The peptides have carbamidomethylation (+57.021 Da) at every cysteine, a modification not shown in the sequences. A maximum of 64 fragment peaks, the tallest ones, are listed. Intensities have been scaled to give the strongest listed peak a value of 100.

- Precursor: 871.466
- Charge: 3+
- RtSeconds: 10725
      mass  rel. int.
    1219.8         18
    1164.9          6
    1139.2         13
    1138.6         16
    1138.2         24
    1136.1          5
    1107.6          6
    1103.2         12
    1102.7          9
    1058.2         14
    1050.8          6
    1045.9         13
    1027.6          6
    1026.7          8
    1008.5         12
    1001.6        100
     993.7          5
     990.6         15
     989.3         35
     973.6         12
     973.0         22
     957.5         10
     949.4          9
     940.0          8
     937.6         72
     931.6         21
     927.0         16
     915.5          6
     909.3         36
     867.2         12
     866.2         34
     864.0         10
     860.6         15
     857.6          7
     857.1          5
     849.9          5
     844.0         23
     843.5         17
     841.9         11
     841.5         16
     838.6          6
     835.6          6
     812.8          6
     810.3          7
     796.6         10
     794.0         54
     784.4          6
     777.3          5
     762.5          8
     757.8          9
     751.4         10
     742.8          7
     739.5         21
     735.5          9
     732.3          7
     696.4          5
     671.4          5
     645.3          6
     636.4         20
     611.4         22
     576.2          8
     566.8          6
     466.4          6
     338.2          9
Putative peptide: ADLVVLGAGMVPVTKDDPVVNLAYR - near certain, 99%
Chemical formula: C117H194N30O35S | Intensity explained: 61% | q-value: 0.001 | Neutral mass: 2611.376 Da
Matched peaks: 338.2: y2+, 636.4: y5+, 735.5: y6+, 931.6: y8+, 466.4: y8++, 645.3: y11++, 794.0: y14++, 843.5: y15++, 909.3: y16++, 937.6: y17++, 973.0: y18++, 1001.6: y19++, 1058.2: y20++, 1107.6: y21++, 611.4: b6+, 739.5: b8+, 796.6: b9+, 1026.7: b11+, 841.5: b17++, 989.3: b20++, 1102.7: b22++, 1138.2: b23++, 1219.8: b24++, 1008.5: b11-H2O+, 1027.6: b11+ isotope

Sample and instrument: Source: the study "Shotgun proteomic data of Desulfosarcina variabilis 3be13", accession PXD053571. organism=Desulfosarcina variabilis str. Montpellier. Experimental condition: strain: 3be13; material: cell pellet. Digestion was done with trypsin. Note that the instrument was Bruker Daltonics amaZon series. Expect fragment mass errors of up to 0.5 m/z.